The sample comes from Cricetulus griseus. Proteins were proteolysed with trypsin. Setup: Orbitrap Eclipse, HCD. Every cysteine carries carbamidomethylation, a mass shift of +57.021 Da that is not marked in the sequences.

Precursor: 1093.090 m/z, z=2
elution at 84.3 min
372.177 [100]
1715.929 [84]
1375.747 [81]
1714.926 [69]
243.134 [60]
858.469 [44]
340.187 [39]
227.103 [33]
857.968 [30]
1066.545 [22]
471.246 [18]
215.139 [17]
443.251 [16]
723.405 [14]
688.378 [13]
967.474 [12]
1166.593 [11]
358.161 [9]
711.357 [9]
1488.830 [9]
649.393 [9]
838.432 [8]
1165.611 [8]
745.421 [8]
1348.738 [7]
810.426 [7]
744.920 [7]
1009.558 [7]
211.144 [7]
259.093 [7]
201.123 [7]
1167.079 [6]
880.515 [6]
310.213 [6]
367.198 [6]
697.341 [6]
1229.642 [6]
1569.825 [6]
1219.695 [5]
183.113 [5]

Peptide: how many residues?
The peptide is 19 residues long.

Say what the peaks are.
367.198 y3 +GYK | 723.405 y6 +KVE | 838.432 y7 +D | 967.474 y8 +E | 1066.545 y9 +V | 1165.611 y10 +V | 1375.747 y12 +PL | 688.378 y12++ | 1488.830 y13 +L | 744.920 y13++ | 1714.926 y15 +PE | 857.968 y15++ | 243.134 b2 +IE | 372.177 b3 +E | 471.246 b4 +V | 697.341 b6 +PE | 810.426 b7 +L | 215.139 a2 | 443.251 a4 | 211.144 LP internal | 227.103 PE internal | 259.093 EE internal | 310.213 PLV internal | 340.187 PEL internal | 358.161 EEV internal | 649.393 PELPLV internal | 745.421 y13++ M+1 | 858.469 y15++ M+1 | 1715.929 y15 M+1

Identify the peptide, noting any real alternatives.
* IEEVPELPLVVEDKVEGYK [99%]

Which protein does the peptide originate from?
Large ribosomal subunit protein uL4 (Rpl4, A0A9J7FZF7), residues 144 to 162; it is shared, with other genes numbering 6.

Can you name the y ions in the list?
y3, y6, y7, y8, y9, y10, y12, y13 and y15.

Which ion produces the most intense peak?
The ion b3 accounts for m/z 372.177: the first 3 residues (IEE), charge 1+.

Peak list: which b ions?
b2, b3, b4, b6 and b7.